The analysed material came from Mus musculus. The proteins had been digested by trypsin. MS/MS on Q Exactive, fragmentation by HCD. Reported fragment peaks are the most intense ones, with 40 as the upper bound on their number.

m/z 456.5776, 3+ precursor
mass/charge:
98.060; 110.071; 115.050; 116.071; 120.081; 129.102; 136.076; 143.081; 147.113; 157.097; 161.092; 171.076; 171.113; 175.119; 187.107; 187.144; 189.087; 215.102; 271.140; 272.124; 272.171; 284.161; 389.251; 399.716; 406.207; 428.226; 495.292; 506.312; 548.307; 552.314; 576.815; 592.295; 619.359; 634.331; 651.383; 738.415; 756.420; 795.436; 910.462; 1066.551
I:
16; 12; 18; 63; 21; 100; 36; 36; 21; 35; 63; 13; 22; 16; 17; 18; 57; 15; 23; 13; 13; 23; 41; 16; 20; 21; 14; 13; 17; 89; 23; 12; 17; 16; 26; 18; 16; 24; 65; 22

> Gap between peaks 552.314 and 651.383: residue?
Spacing 99.069 -> valine (V), residue mass 99.068.

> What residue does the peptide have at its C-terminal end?
Lysine, symbol K.

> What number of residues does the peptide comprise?
The peptide has 12 residues.

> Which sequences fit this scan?
STIGVDGSVYK(gg)K
How sure: 99%

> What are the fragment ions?
ion	m/z
y1	147.113
y2	389.251
y3	552.314
y4	651.383
y5	738.415
y6	795.436
y7	910.462
y9	1066.551
b2	189.087
y1-H2O	129.102
b2-H2O	171.076
b3-H2O	284.161
a2	161.092
internal GV	157.097
internal IG	171.113
internal SV	187.107
internal VD	215.102
internal GVD	272.124
internal YK(gg)	406.207
Y immonium	136.076

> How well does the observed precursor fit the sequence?
The theoretical value, m/z 456.5770, yields a relative error of +1.3 ppm.

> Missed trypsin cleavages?
No, none.

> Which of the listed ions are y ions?
y1, y2, y3, y4, y5, y6, y7 and y9.